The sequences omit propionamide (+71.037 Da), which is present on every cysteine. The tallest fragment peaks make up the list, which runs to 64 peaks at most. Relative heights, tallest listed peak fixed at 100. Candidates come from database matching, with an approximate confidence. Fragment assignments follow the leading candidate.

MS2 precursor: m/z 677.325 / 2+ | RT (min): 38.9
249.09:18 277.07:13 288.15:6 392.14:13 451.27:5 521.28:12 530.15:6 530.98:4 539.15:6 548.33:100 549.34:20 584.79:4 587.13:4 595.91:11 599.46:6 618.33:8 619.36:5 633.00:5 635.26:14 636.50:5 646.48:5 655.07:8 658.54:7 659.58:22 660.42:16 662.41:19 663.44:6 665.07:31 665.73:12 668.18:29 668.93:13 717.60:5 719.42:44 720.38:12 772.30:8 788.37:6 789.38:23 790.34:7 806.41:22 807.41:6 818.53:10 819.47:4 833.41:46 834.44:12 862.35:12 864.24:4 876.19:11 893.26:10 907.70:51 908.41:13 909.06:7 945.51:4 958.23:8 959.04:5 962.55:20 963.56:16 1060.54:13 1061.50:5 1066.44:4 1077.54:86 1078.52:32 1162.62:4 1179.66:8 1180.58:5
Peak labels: 288.15 = y2 +LR | 451.27 = y3 +Y | 548.33 = y4 +P | 662.41 = y5 +N | 719.42 = y6 +G | 833.41 = y7 +N | 962.55 = y8 +E | 1077.54 = y9 +D | 595.91 = y10 2+ +L | 277.07 = b2 +YL | 392.14 = b3 +D | 521.28 = b4 +E | 635.26 = b5 +N | 806.41 = b7 +GN | 1066.44 = b9 +PY | 1179.66 = b10 +L | 945.51 = y8-NH3 | 1060.54 = y9-NH3 | 618.33 = b5-NH3 | 788.37 = b7-H2O | 789.38 = b7-NH3 | 1162.62 = b10-NH3 | 249.09 = a2 | 668.18 = parent-H2O 2+ | 549.34 = y4 iso1 | 663.44 = y5 iso1 | 720.38 = y6 iso1 | 790.34 = b7-NH3 iso1 | 807.41 = b7 iso1 | 834.44 = y7 iso1 | 963.56 = y8 iso1 | 1061.50 = y9-NH3 iso1 | 1078.52 = y9 iso1 | 1180.58 = b10 iso1
Peptide: YLDENGNPYLR (confident)
Modified residues: none; Calculated monoisotopic mass: 1352.6361 Da; Share of listed intensity explained: 68%; Cleavages seen: 10 of 10; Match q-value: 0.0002; Observed mass: 1352.635 Da; Order not shown by the fragments: none

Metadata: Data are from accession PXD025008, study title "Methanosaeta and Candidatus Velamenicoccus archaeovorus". Experimental condition: run type: fraction series; organism: Methanosaeta and Candidatus Velamenicoccus archaeovorus (enrichment culture); material: cells; medium: methanogenic medium with limonene as carbon source; extract: 10 000 S pellet (10kS cells); fraction: gel slice 04. Cleaved with trypsin. MS2 spectra: CID, acquired on LTQ Orbitrap Velos. Expect fragment mass errors of up to 0.5 m/z.